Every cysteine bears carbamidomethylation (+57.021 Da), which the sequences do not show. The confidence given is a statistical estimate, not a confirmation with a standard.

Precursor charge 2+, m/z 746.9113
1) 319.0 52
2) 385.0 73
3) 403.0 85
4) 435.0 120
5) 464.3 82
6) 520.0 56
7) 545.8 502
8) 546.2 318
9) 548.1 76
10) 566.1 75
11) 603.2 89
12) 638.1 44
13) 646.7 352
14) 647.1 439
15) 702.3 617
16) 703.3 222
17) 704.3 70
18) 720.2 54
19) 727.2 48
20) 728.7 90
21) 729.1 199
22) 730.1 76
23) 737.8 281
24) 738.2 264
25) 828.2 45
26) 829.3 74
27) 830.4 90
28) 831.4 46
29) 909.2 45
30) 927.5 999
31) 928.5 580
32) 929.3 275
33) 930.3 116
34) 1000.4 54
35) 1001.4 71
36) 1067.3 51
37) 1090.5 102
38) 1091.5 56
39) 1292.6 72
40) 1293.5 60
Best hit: SISDYPKPGIIFR, probability 99%
Elemental formula: C70H109N17O19
Monoisotopic mass: 1491.8086 Da
Bonds covered: 7 of 12
Ion assignments:
b4-H2O	385.0
b4	403.0
y3	435.0
y8 2+ or b9-H2O 2+	464.3
y9 2+	545.8
b5-H2O	548.1
b5	566.1
y10 2+	603.2
y11 2+	647.1
y6	702.3
precursor-H2O 2+	737.8
y7	830.4
y7 iso1	831.4
y8	927.5
y8 iso1	928.5
y9	1090.5
y9 iso1	1091.5
y11	1292.6
y11 iso1	1293.5

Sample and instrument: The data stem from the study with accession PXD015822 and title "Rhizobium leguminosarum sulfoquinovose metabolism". The sample originates from Rhizobium cf. leguminosarum. Sample conditions: material: whole cell lysate; treatment: sulfoquinovose. Protease for the digest: trypsin. Instrument used: LTQ Orbitrap Elite. Fragmentation used: CID. Expect fragment mass errors of up to 0.5 m/z.